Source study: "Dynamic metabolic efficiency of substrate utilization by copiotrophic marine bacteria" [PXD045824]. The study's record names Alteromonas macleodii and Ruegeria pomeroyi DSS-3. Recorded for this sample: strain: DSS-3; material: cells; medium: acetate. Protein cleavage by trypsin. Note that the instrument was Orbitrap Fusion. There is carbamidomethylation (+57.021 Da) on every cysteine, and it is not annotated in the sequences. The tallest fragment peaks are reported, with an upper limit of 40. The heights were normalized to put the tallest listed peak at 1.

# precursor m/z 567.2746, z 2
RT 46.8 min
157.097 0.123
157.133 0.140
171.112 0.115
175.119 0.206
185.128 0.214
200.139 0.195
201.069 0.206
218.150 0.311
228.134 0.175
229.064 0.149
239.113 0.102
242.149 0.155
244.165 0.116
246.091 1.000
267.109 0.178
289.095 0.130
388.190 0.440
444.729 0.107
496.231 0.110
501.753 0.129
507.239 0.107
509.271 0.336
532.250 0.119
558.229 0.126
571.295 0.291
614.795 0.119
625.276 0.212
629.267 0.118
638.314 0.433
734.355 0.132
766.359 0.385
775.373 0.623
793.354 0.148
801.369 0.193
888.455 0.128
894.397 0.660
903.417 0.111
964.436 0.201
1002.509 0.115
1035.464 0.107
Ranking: {"MNIHEYQAK": 0.99}
Chemical formula: C49H76N14O15S
Monoisotopic mass: 1132.5335 Da
Bonds covered: 6 of 8
Fragment ions: 200.14 y2-H2O+ | 218.15 y2+ | 229.06 b2-NH3+ | 239.11 int HE-CO | 246.09 b2+ | 267.11 int HE | 388.19 y6++ | 444.73 y7++ | 496.23 b4+ | 501.75 y8++ | 509.27 y4+ | 558.23 int HEYQ | 625.28 b5+ | 638.31 y5+ | 775.37 y6+ | 888.46 y7+
Probably co-isolated: GVAMNPIDHPHGGGEGR (3+, m/z 567.60): 157.10 b2+ | 175.12 y1+ | 228.13 b3+ | 532.25 y6+ | 766.36 y8+ | 903.42 y9+